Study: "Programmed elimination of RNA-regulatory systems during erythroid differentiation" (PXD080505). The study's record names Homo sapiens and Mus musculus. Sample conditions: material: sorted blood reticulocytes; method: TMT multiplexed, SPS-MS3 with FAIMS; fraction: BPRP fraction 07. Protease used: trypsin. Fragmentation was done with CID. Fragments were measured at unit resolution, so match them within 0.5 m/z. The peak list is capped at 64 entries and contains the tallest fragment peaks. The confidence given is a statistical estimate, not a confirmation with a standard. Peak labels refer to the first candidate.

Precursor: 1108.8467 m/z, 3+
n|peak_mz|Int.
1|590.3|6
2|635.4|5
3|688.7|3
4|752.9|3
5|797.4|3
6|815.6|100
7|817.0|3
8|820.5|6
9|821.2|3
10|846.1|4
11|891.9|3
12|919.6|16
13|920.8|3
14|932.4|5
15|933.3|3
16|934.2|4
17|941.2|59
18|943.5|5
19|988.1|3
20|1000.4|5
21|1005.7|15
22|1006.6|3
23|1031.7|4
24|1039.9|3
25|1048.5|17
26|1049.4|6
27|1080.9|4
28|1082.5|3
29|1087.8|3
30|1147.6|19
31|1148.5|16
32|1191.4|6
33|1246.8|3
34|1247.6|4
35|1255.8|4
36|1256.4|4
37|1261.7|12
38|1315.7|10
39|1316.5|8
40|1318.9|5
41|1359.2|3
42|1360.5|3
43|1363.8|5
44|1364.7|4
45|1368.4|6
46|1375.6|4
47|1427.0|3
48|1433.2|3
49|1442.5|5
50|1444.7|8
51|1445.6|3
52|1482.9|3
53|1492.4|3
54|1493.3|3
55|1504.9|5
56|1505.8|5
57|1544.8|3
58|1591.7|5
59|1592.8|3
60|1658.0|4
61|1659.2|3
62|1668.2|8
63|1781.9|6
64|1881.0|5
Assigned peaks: [(590.3, "y4"), (815.6, "y7"), (943.5, "y8"), (1000.4, "y9"), (1315.7, "y12"), (1444.7, "y13"), (1658.0, "y15"), (635.4, "b3"), (820.5, "b5"), (919.6, "b6"), (1048.5, "b7"), (1147.6, "b8"), (1261.7, "b9"), (1318.9, "b10"), (1375.6, "b11"), (1504.9, "b12"), (1668.2, "b13"), (1781.9, "b14"), (1881.0, "b15"), (941.2, "b15^2"), (1005.7, "b16^2"), (1255.8, "b21^2"), (1368.4, "b24^2"), (1492.4, "b26^2"), (797.4, "y7-18"), (1031.7, "b7-17"), (920.8, "b6 M+1"), (1049.4, "b7 M+1"), (1148.5, "b8 M+1"), (1316.5, "y12 M+1"), (1445.6, "y13 M+1"), (1505.8, "b12 M+1")]
Peptide: [+229.1629]-IYEGQVEVNGGEYNVESIDGQPGAFTC[+57.0215]Y, 99%
Calculated mass: 3323.5131 Da; Matched intensity: 77%; Bonds covered: 18 of 27; Protein match: Large ribosomal subunit protein uL18 (Rpl5, P47962); Protein's organism: Mus musculus; Order taken from the database: I1-E3, G4-Q5, S17-D19, P22-A24, F25-T26, C27-Y28